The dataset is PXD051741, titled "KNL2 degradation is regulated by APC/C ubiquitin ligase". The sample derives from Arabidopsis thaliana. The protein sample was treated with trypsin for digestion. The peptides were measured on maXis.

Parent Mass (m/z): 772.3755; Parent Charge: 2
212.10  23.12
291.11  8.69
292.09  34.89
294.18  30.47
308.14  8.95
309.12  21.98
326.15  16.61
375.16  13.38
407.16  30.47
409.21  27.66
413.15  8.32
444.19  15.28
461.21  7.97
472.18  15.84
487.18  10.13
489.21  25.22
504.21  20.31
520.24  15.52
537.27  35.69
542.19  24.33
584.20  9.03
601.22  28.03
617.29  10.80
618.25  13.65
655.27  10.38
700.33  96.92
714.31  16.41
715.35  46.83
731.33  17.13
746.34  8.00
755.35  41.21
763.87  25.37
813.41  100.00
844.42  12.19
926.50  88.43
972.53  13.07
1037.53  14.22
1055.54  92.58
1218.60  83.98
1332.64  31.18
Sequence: NPNYEILYQDFK
Reliability: very high
Modified residues: none; Molecular formula: C72H102N16O22; Precursor mass error: +0.6 ppm; Explained intensity: 84%; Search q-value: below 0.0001; Measured neutral mass: 1542.736 Da; Order not fixed by the main ion series: F11-K12
Peak assignments:
212.10  23.12 <b2>
291.11  8.69 <unassigned>
292.09  34.89 <unassigned>
294.18  30.47 <y2>
308.14  8.95 <b3-18>
309.12  21.98 <b3-17>
326.15  16.61 <b3>
375.16  13.38 <internal-PNY>
407.16  30.47 <internal-NYE>
409.21  27.66 <y3>
413.15  8.32 <unassigned>
444.19  15.28 <unassigned>
461.21  7.97 <a4>
472.18  15.84 <b4-17>
487.18  10.13 <unassigned>
489.21  25.22 <b4>
504.21  20.31 <internal-PNYE>
520.24  15.52 <y4-17>
537.27  35.69 <y4>
542.19  24.33 <unassigned>
584.20  9.03 <unassigned>
601.22  28.03 <b5-17>
617.29  10.80 <internal-PNYEI>
618.25  13.65 <b5>
655.27  10.38 <unassigned>
700.33  96.92 <y5>
714.31  16.41 <b6-17>
715.35  46.83 <y11(2+)>
731.33  17.13 <b6>
746.34  8.00 <unassigned>
755.35  41.21 <unassigned>
763.87  25.37 <precursor-17(2+)>
813.41  100.00 <y6>
844.42  12.19 <b7>
926.50  88.43 <y7>
972.53  13.07 <unassigned>
1037.53  14.22 <y8-18>
1055.54  92.58 <y8>
1218.60  83.98 <y9>
1332.64  31.18 <y10>